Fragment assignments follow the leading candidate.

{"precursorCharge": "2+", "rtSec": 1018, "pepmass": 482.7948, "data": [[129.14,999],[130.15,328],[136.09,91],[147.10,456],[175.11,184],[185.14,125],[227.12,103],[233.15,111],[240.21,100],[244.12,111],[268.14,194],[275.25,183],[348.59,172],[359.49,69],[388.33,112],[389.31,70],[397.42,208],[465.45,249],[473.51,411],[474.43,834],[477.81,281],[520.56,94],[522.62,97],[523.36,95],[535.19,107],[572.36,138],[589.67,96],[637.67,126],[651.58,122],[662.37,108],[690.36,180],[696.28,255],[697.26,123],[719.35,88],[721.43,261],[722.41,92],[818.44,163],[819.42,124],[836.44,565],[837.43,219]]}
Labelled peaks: y1 +K = 147.10, y2 +K = 275.25, y3 +I = 388.33, y4 +F = 535.19, y4++ = 268.14, y6 +SV = 721.43, y7 +D = 836.44, b2 +KD = 244.12, b6 = 690.36, b7 +K = 818.44, y1-H2O = 129.14, b2-NH3 = 227.12, a6 = 662.37, parent-H2O++ = 473.51, y6 M+1 = 722.41, y7 M+1 = 837.43
Top hit: KDSVFIKK
Confidence: 0.99
Alternative assignments: none
Modified residues: none | Theoretical neutral mass: 963.5753 Da | Explained intensity: 51% | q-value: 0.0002 | Protein's organism: Mus musculus | Observed mass: 963.575 Da | Order taken from the database: S3-V4

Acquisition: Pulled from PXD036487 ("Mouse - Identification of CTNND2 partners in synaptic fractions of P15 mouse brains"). Origin (species): Mus musculus. Digestion was done with trypsin. The mass spectrometer used was Orbitrap Fusion, with HCD as the fragmentation method. Fragment m/z values are accurate only to about 0.5.